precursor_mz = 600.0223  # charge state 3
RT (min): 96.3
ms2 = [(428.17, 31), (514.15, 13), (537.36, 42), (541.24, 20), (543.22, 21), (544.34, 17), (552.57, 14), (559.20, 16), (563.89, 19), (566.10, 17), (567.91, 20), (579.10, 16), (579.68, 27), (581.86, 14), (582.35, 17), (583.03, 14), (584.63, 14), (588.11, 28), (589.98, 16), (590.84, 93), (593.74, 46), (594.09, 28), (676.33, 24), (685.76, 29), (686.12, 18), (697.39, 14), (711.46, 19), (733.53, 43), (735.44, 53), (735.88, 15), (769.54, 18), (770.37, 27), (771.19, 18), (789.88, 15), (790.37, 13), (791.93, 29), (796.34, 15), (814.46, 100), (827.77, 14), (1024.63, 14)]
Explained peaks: b5 at 428.17, b6 at 541.24, parent-H2O+++ at 594.09, y6 at 676.33, y12++ at 685.76, y7 at 733.53, y13++ at 735.44, y15++ at 814.46
Match: VASAVLKPWLGPGVLYK 0.99
Mods: none | Molecular formula: C88H140N20O20 | Bond coverage: 6 of 16 | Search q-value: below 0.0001 | Protein's organism: Prymnesium parvum | Neutral mass: 1797.045 Da

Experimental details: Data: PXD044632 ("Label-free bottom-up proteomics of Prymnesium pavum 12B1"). Species of origin: Prymnesium parvum. The sample: strain: 12B1; material: lyophilized cell pellet; extract: tryptic peptides (urea/SDS lysate). Protein digestion was performed with trypsin. Fragmentation was carried out by CID, with Orbitrap Fusion as the instrument. Fragment tolerance: 0.5 m/z.